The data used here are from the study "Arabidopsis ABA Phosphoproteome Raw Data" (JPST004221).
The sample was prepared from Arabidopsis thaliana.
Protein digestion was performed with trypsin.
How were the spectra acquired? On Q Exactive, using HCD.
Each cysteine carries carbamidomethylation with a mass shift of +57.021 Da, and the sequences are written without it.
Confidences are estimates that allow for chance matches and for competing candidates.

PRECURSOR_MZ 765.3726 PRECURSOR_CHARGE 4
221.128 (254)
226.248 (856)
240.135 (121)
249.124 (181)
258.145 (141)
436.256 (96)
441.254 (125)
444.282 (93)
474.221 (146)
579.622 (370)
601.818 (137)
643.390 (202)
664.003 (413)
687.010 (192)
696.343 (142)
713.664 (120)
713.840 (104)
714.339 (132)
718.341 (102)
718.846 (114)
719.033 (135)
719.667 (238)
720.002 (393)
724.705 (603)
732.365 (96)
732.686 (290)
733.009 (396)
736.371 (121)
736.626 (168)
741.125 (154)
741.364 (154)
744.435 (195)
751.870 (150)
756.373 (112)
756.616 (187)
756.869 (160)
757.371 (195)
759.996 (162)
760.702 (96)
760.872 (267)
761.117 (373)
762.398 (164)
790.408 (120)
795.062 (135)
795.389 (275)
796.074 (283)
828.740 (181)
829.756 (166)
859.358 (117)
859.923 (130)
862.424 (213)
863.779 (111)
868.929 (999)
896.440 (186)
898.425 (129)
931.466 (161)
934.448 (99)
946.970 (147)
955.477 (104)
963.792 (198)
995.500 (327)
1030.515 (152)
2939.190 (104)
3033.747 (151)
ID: GLSDTTTLLS[Phospho]PGVPHNADASYHTGVALQR
Assignment confidence: 70%
Alternative assignments: GLSDTTT[Phospho]LLSPGVPHNADASYHTGVALQR [15%]; GLSDTT[Phospho]TLLSPGVPHNADASYHTGVALQR [10%]
The doubt is over which residue is modified.
Observed mass: 3057.461 Da
Peak identities, taking the likeliest candidate:
643.390 → y(6)
744.435 → y(7)
441.254 → y(8)++
601.818 → y(11)++
751.870 → y(14)++
868.929 → y(16)++
579.622 → y(16)+++
946.970 → y(18)++
995.500 → y(19)++
664.003 → y(19)+++
719.667 → y(20)+++
757.371 → y(21)+++
795.062 → y(22)+++
828.740 → y(23)+++
862.424 → y(24)+++
934.448 → y(26)+++
258.145 → b(3)
474.221 → b(5)
859.923 → y(16)-H2O++
240.135 → b(3)-H2O
760.872 → prec-H2O++++
761.117 → prec-NH3++++
720.002 → y(20)+++ isotope
795.389 → y(22)+++ isotope